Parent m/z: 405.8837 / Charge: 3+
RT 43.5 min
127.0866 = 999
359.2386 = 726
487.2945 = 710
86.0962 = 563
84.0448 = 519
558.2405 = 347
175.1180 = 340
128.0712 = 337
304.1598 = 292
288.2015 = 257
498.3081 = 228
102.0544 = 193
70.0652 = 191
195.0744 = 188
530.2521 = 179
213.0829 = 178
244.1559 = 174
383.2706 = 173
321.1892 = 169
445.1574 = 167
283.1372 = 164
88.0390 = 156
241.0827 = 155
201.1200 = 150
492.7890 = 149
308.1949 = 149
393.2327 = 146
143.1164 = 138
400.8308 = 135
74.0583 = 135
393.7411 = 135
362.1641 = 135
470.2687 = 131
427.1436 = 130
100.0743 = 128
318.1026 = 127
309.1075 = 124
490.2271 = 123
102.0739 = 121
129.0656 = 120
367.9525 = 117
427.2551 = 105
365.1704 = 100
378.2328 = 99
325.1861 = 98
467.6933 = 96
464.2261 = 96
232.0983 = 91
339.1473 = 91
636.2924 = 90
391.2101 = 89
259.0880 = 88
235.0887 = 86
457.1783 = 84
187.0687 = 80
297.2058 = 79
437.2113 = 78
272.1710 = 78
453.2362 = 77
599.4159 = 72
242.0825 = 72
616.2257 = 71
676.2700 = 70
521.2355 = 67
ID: RLIDLDADER, probability 99%
PTMs: none | Error: +3.1 ppm | Explained intensity: 30% | Backbone bonds with an ion: 5 of 9 | Measured neutral mass: 1214.629 Da | Order not fixed by the main ion series: R1-I3, L5-D6, A7-D8
Peaks accounted for: 127.0866: b2-NH3++, 86.0962: imm L/I, 84.0448: imm E-H2O, 175.1180: y1, 304.1598: y2, 498.3081: b4, 102.0544: imm E, 383.2706: b3, 88.0390: imm D, 490.2271: y4

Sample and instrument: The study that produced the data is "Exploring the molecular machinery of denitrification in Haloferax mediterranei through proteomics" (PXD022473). Species sampled: Haloferax mediterranei ATCC 33500. The digesting enzyme was trypsin. Note that fragmentation was by CID.